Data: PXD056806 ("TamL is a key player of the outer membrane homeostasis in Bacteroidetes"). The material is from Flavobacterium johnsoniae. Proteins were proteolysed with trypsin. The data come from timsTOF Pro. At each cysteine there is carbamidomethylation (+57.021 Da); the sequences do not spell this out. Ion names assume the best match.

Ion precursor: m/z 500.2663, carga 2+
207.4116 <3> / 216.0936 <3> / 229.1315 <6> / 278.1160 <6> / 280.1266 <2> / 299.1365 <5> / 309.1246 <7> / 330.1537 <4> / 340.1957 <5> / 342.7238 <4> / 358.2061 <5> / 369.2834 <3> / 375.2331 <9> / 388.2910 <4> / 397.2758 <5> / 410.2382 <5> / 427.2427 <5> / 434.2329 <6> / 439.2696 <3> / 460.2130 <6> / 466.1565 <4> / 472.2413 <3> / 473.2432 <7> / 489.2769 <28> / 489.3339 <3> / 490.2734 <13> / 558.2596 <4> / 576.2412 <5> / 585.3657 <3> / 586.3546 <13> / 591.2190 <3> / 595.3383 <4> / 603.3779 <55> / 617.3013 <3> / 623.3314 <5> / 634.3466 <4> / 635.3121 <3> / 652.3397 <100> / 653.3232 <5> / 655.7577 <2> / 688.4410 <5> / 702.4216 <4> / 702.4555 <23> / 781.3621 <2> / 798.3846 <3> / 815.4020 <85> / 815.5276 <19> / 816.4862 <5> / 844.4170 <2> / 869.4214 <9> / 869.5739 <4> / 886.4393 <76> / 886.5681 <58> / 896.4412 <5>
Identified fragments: 375.23 (y3); 489.28 (y4); 652.34 (y5); 815.40 (y6); 886.44 (y7); 358.21 (y3-NH3); 635.31 (y5-NH3)
Potential peptides:
1) IAYYNSLR - 99%
Calculated mass: 998.5185 Da | Explained intensity: 46% | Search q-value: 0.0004 | From protein: non-specific protein-tyrosine kinase (wzc, A5FN22) | Location: 346-353 | Neutral mass: 998.518 Da | Order taken from the database: S6-R8